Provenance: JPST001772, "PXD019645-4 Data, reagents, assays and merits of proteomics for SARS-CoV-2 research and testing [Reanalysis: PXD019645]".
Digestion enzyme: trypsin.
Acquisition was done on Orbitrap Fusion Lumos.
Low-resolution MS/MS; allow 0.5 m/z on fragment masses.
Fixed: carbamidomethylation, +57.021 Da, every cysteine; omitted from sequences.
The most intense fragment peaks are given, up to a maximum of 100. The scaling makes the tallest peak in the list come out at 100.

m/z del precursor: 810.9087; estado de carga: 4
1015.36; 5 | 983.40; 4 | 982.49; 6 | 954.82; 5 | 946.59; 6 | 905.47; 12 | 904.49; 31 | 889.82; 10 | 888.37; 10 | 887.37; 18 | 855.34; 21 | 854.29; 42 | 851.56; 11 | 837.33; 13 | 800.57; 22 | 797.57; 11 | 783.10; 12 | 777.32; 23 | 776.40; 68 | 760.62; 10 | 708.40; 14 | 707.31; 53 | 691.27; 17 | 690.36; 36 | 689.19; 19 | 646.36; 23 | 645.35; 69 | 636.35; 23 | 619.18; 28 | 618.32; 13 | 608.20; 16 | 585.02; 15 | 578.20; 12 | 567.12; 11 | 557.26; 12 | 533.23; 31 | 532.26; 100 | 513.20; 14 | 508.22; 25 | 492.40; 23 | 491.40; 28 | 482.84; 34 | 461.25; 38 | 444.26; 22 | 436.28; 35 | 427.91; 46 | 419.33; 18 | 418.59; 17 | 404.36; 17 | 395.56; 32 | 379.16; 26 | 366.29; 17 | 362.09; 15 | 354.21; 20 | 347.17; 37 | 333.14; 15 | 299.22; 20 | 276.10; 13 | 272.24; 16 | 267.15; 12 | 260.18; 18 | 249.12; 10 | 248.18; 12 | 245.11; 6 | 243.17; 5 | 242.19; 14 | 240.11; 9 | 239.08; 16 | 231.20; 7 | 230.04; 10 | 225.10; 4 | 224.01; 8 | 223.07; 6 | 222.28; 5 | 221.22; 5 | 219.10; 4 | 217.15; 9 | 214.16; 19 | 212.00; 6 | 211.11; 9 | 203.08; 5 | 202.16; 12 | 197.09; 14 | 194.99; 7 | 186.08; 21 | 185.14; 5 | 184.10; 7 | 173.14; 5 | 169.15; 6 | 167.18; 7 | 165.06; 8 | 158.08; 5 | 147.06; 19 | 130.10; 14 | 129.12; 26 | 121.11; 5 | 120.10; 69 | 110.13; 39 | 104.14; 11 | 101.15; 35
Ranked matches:
1. QLHEQAM(+15.99)QFGQLLTHLDTTQQMIANSLK | very high
Theoretical neutral mass: 3239.6067 Da | Explained intensity: 54% | Bond coverage: 17 of 27 | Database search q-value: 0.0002 | Neutral mass: 3239.606 Da | Order taken from the database: Q1-H3, F9-T14, D17-Q20
Assignments: 101.15 a(1)+, 104.14 imm M, 110.13 imm H, 120.10 imm F, 147.06 y(1)+, 214.16 a(2)+, 224.01 b(2)-H2O+, 242.19 b(2)+ or y(2)-H2O+, 260.18 y(2)+, 347.17 y(3)+, 354.21 b(6)++, 379.16 b(3)+, 427.91 b(7)++, 444.26 y(4)-NH3+, 461.25 y(4)+, 508.22 b(4)+, 532.26 y(5)+, 533.23 y(5)+ iso1, 636.35 b(5)+, 645.35 y(6)+, 646.36 y(6)+ iso1, 707.31 b(6)+, 708.40 b(6)+ iso1, 776.40 y(7)+, 777.32 y(7)+ iso1, 800.57 y(14)++, 837.33 b(7)-NH3+, 854.29 b(7)+, 855.34 b(7)+ iso1, 889.82 b(15)++, 904.49 y(8)+, 905.47 y(8)+ iso1, 946.59 b(16)++, 982.49 b(8)+, 983.40 b(8)+ iso1